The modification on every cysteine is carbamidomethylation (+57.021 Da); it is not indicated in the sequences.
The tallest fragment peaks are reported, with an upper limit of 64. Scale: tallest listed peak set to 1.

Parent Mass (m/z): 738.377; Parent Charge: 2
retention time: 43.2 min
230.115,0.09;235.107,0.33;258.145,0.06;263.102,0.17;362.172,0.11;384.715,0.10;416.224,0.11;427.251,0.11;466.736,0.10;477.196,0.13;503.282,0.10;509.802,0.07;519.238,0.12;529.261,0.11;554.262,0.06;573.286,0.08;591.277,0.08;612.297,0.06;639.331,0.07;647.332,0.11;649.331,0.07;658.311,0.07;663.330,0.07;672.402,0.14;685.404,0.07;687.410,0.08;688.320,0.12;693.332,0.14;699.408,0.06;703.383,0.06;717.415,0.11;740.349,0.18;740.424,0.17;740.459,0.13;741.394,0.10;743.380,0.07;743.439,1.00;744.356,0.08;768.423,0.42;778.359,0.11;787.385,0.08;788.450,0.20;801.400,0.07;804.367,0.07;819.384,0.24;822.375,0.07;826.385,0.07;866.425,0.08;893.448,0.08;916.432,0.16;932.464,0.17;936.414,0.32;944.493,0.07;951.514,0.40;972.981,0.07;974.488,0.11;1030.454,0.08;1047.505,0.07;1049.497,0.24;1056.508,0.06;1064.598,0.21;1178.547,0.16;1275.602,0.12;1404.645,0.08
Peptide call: ALLEINEYNPSGR (confidence 90%)
Modified residues: none; Monoisotopic mass: 1474.7416 Da; Explained intensity: 14%; Residues whose order the peaks leave open: A1-L3, Y8-N9, P10-R13
Assigned peaks:
230.115,0.09 "none";235.107,0.33 "none";258.145,0.06 "none";263.102,0.17 "none";362.172,0.11 "none";384.715,0.10 "none";416.224,0.11 "y4";427.251,0.11 "b4";466.736,0.10 "none";477.196,0.13 "none";503.282,0.10 "none";509.802,0.07 "none";519.238,0.12 "none";529.261,0.11 "none";554.262,0.06 "none";573.286,0.08 "none";591.277,0.08 "none";612.297,0.06 "none";639.331,0.07 "none";647.332,0.11 "none";649.331,0.07 "none";658.311,0.07 "none";663.330,0.07 "none";672.402,0.14 "none";685.404,0.07 "none";687.410,0.08 "none";688.320,0.12 "none";693.332,0.14 "y6";699.408,0.06 "none";703.383,0.06 "none";717.415,0.11 "none";740.349,0.18 "none";740.424,0.17 "none";740.459,0.13 "none";741.394,0.10 "none";743.380,0.07 "none";743.439,1.00 "none";744.356,0.08 "none";768.423,0.42 "none";778.359,0.11 "none";787.385,0.08 "none";788.450,0.20 "none";801.400,0.07 "none";804.367,0.07 "y7-H2O";819.384,0.24 "none";822.375,0.07 "y7";826.385,0.07 "none";866.425,0.08 "none";893.448,0.08 "none";916.432,0.16 "none";932.464,0.17 "none";936.414,0.32 "y8";944.493,0.07 "none";951.514,0.40 "none";972.981,0.07 "none";974.488,0.11 "none";1030.454,0.08 "none";1047.505,0.07 "none";1049.497,0.24 "y9";1056.508,0.06 "none";1064.598,0.21 "none";1178.547,0.16 "y10";1275.602,0.12 "none";1404.645,0.08 "none"
Likely also present: DFVDISKEDLDLGDKNEEK (3+, m/z 737.02): b2 263.102, b3 362.172, b4 477.196, y4 519.238, y5 647.332, y7 819.384, y8 932.464, y11 1275.602, y12 1404.645

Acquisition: The material is from Arabidopsis thaliana. Recorded for this sample: extract: IgG bead affinity purification, in-gel tryptic digest. The proteins underwent trypsin digestion. Measurements were performed with maXis as the instrument.